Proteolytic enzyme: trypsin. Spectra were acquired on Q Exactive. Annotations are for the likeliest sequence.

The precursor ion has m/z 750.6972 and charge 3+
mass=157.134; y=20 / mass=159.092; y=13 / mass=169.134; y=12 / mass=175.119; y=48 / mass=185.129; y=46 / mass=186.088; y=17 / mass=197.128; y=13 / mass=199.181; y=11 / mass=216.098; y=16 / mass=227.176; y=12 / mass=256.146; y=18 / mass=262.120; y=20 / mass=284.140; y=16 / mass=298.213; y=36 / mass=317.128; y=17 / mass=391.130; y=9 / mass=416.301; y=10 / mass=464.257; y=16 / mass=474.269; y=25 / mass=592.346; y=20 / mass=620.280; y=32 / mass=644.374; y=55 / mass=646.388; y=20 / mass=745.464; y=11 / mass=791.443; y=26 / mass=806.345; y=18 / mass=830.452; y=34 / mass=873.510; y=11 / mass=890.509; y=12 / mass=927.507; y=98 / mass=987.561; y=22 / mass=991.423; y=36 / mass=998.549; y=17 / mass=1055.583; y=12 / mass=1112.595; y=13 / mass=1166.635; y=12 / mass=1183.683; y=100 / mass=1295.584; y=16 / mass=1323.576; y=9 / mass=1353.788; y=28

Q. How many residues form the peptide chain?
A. 21 amino acid residues.

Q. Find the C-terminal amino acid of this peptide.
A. R, arginine.

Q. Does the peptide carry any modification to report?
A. Yes. On the peptide: deamidation on N6.

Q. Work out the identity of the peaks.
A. 157.13 is int. IA-CO; 159.09 is W immonium; 175.12 is y1+; 185.13 is int. IA; 186.09 is int. GQ; 256.15 is int. PW-CO; 262.12 is int. FN; 284.14 is int. PW; 298.21 is int. IAI; 464.26 is y8++; 474.27 is y4+; 620.28 is b6+; 644.37 is y6+; 806.35 is b8+; 830.45 is y7+; 927.51 is y8+; 991.42 is b10+; 998.55 is y9+; 1112.60 is y10+; 1295.58 is a13+; 1323.58 is b13+

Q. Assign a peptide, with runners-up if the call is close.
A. {"FGSRGN(deam)GEGQFNAPWGIAIDR": "95%"}

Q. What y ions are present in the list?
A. y1, y4, y6, y7, y8, y9 and y10.

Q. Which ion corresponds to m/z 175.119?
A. m/z 175.119 represents y1+, namely the last residue (R), charge 1+.